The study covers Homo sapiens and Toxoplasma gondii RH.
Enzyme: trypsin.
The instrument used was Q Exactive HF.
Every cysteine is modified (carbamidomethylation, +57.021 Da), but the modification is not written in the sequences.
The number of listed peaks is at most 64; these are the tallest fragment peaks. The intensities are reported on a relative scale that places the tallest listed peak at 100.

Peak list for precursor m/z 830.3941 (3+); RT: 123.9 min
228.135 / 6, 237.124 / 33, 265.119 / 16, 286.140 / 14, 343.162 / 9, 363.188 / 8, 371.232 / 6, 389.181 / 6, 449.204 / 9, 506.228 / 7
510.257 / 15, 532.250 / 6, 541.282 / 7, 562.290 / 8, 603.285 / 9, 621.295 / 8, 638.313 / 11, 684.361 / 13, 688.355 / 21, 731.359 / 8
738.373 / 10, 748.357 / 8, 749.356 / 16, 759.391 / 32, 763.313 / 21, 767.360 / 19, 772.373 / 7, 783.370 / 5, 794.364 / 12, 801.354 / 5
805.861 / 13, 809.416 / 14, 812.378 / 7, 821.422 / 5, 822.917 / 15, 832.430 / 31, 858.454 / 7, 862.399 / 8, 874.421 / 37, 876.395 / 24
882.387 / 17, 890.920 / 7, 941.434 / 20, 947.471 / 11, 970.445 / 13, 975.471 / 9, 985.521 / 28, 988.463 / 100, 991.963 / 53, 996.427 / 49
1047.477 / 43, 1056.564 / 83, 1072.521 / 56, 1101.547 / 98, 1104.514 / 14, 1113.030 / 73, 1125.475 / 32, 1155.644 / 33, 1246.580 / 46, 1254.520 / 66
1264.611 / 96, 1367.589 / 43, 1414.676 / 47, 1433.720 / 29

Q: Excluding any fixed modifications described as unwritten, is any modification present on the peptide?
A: No, nothing to report.

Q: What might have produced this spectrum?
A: TYIETTGLDKLEENDEQFSEK
Estimated confidence: high

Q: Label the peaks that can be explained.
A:
m/z 1113.03: y(19)++
m/z 1254.52: y(10)+
m/z 991.96: y(17)++
m/z 996.43: y(8)+
m/z 1047.48: y(18)-H2O++
m/z 1367.59: y(11)+
m/z 237.12: a(2)+
m/z 1125.48: y(9)+
m/z 941.43: y(16)++
m/z 767.36: y(6)+
m/z 882.39: y(7)+
m/z 265.12: b(2)+
m/z 749.36: y(6)-H2O+
m/z 510.26: y(4)+
m/z 286.14: internal GLD
m/z 1104.51: y(19)-NH3++
m/z 805.86: y(13)++
m/z 638.31: y(5)+
m/z 738.37: b(13)-H2O++
m/z 363.19: y(3)+
m/z 862.40: y(14)++
m/z 748.36: y(12)++
m/z 621.30: y(5)-NH3+
m/z 890.92: y(15)++
m/z 371.23: internal KLE

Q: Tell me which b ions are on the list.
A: b2.